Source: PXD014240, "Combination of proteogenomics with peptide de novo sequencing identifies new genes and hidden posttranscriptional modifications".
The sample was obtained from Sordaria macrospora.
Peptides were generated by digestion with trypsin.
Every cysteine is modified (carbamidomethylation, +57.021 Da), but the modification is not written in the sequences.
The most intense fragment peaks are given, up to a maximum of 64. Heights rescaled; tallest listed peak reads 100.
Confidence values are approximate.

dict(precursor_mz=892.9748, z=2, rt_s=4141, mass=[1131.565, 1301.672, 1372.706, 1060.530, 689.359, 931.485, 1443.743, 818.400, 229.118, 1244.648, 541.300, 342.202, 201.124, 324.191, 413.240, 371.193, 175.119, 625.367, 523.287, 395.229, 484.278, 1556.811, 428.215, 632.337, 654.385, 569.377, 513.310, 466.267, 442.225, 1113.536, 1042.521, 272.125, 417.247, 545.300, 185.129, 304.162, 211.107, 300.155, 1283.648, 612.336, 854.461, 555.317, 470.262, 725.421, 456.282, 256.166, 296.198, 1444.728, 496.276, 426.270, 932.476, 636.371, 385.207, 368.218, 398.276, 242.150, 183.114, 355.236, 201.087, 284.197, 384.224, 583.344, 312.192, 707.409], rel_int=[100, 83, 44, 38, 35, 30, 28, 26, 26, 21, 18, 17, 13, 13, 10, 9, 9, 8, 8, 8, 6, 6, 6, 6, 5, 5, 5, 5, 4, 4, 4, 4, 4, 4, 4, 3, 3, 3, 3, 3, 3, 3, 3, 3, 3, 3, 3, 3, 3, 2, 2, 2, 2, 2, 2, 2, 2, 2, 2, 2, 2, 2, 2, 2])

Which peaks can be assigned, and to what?
175.119 → y(1) +R
304.162 → y(2) +E
417.247 → y(3) +L
545.300 → y(4) +Q
632.337 → y(5) +S
689.359 → y(6) +G
818.400 → y(7) +E
931.485 → y(8) +L
1060.530 → y(9) +E
1131.565 → y(10) +A
1244.648 → y(11) +I
1301.672 → y(12) +G
1372.706 → y(13) +A
1443.743 → y(14) +A
229.118 → b(2) +EV
342.202 → b(3) +I
413.240 → b(4) +A
484.278 → b(5) +A
541.300 → b(6) +G
654.385 → b(7) +I
725.421 → b(8) +A
854.461 → b(9) +E
1042.521 → y(9)-H2O
1283.648 → y(12)-H2O
211.107 → b(2)-H2O
324.191 → b(3)-H2O
395.229 → b(4)-H2O
466.267 → b(5)-H2O
523.287 → b(6)-H2O
636.371 → b(7)-H2O
707.409 → b(8)-H2O
201.124 → a(2)
456.282 → a(5)
185.129 → internal-IA
201.087 → internal-AE
242.150 → internal-QL
256.166 → internal-IAA
284.197 → internal-VIA
300.155 → internal-LEG
355.236 → internal-VIAA
371.193 → internal-QLE

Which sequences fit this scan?
#1 EVIAAGIAELEGSQLER 99%